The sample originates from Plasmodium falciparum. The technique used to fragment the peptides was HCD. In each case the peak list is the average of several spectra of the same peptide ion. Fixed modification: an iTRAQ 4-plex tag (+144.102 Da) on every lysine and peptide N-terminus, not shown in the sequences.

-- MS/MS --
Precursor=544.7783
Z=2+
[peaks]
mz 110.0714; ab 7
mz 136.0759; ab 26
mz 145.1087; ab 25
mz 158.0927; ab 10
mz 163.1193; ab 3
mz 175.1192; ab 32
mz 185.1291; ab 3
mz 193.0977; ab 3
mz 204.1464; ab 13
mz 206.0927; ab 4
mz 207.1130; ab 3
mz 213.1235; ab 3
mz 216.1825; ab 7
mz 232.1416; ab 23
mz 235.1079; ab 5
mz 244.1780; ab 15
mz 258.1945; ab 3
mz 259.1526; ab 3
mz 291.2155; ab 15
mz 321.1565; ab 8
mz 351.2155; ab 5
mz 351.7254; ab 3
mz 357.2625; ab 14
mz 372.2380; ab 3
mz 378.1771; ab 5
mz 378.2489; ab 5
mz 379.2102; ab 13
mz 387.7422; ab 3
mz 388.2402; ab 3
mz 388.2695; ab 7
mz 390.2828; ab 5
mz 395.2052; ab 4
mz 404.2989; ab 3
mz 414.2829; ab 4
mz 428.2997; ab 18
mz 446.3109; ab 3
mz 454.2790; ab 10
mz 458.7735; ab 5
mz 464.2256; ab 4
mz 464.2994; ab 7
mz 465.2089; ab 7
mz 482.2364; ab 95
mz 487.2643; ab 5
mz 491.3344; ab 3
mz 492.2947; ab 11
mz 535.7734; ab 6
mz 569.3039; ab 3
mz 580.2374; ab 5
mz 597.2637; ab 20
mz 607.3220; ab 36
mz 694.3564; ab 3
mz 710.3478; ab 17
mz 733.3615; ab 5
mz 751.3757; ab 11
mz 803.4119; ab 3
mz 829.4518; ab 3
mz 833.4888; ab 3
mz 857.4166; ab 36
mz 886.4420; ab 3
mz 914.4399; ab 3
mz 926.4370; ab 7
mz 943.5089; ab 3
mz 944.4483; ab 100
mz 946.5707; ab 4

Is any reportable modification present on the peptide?
No modifications to list.

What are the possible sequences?
1. SFLDSGYR	99%

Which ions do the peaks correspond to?
136.0759: Y immonium, 145.1087: intact tag, 158.0927: y1-NH3, 175.1192: y1, 204.1464: a1, 232.1416: b1, 321.1565: y2-NH3, 351.2155: a2, 378.1771: y3-NH3, 379.2102: b2, 395.2052: y3, 464.2256: y4-H2O, 464.2994: a3, 465.2089: y4-NH3, 482.2364: y4, 492.2947: b3, 535.7734: prec-H2O^2+, 580.2374: y5-NH3, 597.2637: y5, 607.3220: b4, 694.3564: b5, 710.3478: y6, 733.3615: b6-H2O, 751.3757: b6, 857.4166: y7, 886.4420: a7, 914.4399: b7